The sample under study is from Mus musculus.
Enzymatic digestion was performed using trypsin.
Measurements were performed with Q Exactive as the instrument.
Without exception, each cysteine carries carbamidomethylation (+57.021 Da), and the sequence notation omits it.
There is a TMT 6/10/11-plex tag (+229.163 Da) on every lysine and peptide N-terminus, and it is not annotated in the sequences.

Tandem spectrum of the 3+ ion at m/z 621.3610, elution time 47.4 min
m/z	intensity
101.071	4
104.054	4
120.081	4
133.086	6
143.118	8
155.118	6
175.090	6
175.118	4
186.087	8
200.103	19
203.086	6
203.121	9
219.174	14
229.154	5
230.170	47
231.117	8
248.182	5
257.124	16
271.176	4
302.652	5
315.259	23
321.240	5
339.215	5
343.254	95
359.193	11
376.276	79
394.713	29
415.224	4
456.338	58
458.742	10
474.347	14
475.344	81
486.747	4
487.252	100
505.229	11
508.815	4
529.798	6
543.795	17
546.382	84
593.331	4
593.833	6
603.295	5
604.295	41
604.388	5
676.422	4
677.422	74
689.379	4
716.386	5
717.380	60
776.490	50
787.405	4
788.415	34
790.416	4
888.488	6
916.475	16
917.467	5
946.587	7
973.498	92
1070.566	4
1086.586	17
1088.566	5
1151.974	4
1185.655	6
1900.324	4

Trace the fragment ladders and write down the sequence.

The precursor has m/z 621.3610 and charge 3+, which gives a neutral mass of 1861.061 Da.

The y ladder begins at 19.018 (water plus a proton) and is read from the C-terminus:
y1 376.276: +357.258 = K(+229.16)
y2 475.344: +99.068 = V
y3 546.382: +71.038 = A
y4 677.422: +131.040 = M
y5 776.490: +99.068 = V
Interval from the last y ion to the full peptide (MH+): 1085.58 = an unresolved gap

b ions read from the N-terminal end; the starting point is a proton (1.007):
b2 505.229: +504.222 = a gap that could be C(+57.02) + D, after taking off the terminal +229.16
b3 604.295: +99.066 = V
b4 717.380: +113.085 = L/I
b5 788.415: +71.035 = A
b6 916.475: +128.060 = Q
b7 973.498: +57.023 = G
b8 1086.586: +113.088 = L/I
b9 1185.655: +99.069 = V

Sequence with mass gaps: <504.222>VLAQGLVMAVK. L = Leu or Ile.

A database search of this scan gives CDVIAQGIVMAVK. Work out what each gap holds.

Gap 504.222 -> [+229.1629]-C[+57.0215]D (504.221)
The peptide's calculated mass is 1861.057 Da.

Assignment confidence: almost certain, 99%
Assignments: {"y1": 376.276, "y2": 475.344, "y3": 546.382, "y4": 677.422, "y4^2": 339.215, "y5": 776.490, "b2": 505.229, "b3": 604.295, "b4": 717.380, "b5": 788.415, "b6": 916.475, "b7": 973.498, "b8": 1086.586, "b9": 1185.655, "int. MA-CO": 175.090, "int. QG": 186.087, "int. AQ": 200.103, "int. MA": 203.086, "int. VM-CO": 203.121, "int. VM": 231.117, "int. AQG": 257.124, "Imm-Q": 101.071, "Imm-M": 104.054, "whole tag": 230.170}